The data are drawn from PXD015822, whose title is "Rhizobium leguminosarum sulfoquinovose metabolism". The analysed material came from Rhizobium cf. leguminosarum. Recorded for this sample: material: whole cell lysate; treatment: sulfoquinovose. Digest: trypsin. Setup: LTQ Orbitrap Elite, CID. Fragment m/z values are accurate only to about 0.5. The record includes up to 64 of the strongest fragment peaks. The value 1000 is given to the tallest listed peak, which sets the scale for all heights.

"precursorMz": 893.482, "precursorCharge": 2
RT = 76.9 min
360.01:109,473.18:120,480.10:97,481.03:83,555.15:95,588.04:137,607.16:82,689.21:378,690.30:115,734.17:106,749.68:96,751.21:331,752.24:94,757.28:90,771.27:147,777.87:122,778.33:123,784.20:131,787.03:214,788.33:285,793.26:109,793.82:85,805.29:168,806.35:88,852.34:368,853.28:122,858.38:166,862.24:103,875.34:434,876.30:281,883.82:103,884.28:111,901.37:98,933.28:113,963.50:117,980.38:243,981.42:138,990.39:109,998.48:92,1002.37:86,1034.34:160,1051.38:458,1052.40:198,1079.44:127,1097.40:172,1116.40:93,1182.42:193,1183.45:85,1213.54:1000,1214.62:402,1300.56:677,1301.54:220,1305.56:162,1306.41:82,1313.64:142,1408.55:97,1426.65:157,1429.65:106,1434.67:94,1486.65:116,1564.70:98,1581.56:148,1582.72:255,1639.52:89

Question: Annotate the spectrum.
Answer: y4 = 360.01, y5 = 473.18, y7 = 689.21, y8 = 788.33, y9 = 901.37, y10 = 1002.37, y11 = 1116.40, y12 = 1213.54, y12(2+) = 607.16, y13 = 1300.56, y14 = 1429.65, b8 = 784.20, b10 = 998.48, b11 = 1097.40, b13 = 1313.64, b14 = 1426.65, b16 = 1582.72, y8-NH3 = 771.27, b6-H2O = 555.15, b10-H2O = 980.38, b11-H2O = 1079.44, b14-H2O = 1408.55, b16-H2O = 1564.70, precursor-H2O(2+) = 884.28, y7 M+1 = 690.30, b10-H2O M+1 = 981.42, y12 M+1 = 1214.62, y13 M+1 = 1301.54

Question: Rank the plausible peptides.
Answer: VGLSESPNTLVTDIGVGK, firm, 99%

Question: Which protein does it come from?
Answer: ABC transporter ATP-binding protein (A4U53_02915, A0A179BR32, Rhizobium leguminosarum), residues 131 to 148 (other genes whose proteins hold it: 7).

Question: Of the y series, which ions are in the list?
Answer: y4, y5, y7, y8, y9, y10, y11, y12, y13 and y14.

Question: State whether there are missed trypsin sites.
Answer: There are none.

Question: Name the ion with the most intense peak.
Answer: That peak, m/z 1213.54, is y12: the last 12 residues (PNTLVTDIGVGK), charge 1+.